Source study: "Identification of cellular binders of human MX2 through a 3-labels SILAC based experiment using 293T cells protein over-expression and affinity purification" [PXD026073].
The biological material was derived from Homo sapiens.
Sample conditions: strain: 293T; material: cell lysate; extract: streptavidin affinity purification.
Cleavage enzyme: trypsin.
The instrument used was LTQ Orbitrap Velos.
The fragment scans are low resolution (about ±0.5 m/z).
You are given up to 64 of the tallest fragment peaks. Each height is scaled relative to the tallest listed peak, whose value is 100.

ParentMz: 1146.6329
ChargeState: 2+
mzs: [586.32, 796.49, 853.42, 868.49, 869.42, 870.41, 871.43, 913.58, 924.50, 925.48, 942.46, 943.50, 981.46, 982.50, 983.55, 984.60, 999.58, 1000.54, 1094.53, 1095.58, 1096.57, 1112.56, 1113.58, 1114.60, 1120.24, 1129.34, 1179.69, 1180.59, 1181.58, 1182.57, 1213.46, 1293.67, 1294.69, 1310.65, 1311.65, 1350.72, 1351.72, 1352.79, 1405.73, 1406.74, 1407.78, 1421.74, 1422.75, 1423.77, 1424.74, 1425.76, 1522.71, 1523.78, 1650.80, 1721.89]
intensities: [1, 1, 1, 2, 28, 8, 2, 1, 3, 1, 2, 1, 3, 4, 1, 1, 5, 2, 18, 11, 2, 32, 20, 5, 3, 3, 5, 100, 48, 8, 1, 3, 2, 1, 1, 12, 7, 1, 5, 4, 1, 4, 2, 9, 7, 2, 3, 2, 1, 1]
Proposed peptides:
* IASSIVAQTAGIPTLPWSGSGLR(+10), good
Theoretical neutral mass: 2291.2513 Da; Backbone bonds with an ion: 8 of 22; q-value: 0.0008; From protein: Acetyl-CoA carboxylase 1 (ACACA, Q13085); Position in protein: 244-266; Protein's organism: Homo sapiens; Observed mass: 2291.251 Da
Marked peaks: 586.32: y6, 853.42: b9-H2O, 869.42: y8, 870.41: y8+i, 924.50: b10-H2O, 942.46: b10, 943.50: b10+i, 981.46: b11-H2O, 999.58: b11, 1000.54: b11+i, 1094.53: b12-H2O, 1112.56: b12, 1113.58: b12+i, 1180.59: y11, 1181.58: y11+i, 1310.65: b14, 1311.65: b14+i, 1350.72: y13, 1351.72: y13+i, 1405.73: b15-H2O, 1421.74: y14, 1422.75: y14+i, 1423.77: b15, 1424.74: b15+i, 1522.71: y15, 1523.78: y15+i